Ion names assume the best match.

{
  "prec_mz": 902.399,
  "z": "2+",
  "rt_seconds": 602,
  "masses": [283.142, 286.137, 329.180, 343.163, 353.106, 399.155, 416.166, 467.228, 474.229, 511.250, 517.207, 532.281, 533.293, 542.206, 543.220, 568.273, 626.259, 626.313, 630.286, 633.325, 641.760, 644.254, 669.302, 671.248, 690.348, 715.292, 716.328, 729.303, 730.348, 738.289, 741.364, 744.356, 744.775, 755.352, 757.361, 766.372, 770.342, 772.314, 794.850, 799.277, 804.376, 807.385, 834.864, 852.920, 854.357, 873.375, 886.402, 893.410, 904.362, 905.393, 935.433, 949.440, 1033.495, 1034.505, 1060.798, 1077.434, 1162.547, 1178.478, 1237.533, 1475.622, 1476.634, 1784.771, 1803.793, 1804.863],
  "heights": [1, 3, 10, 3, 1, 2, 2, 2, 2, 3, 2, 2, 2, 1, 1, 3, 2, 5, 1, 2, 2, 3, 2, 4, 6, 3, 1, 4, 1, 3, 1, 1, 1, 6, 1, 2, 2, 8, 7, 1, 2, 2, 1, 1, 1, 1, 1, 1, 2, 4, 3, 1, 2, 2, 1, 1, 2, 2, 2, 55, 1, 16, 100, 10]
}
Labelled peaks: [(329.18, "b3"), (532.28, "y5"), (542.21, "PEAED internal"), (626.31, "b6"), (633.33, "y6"), (671.25, "PEAEDE internal"), (690.35, "y7"), (729.30, "y14-H2O(2+)"), (755.35, "b7"), (794.85, "y15(2+)"), (893.41, "p-H2O(2+)"), (1178.48, "y11"), (1475.62, "y14"), (1476.63, "y14+i"), (1803.79, "p")]
Candidate peptides:
1) TNIPEAEDEN[Deamidated]GTGSNVR (80%)
Precursor neutral mass: 1802.783 Da

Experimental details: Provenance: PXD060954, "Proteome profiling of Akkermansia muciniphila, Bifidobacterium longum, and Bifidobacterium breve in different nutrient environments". Sample source (organism): Akkermansia muciniphila ATCC BAA-835. Digested with trypsin. The mass spectrometer was timsTOF Pro.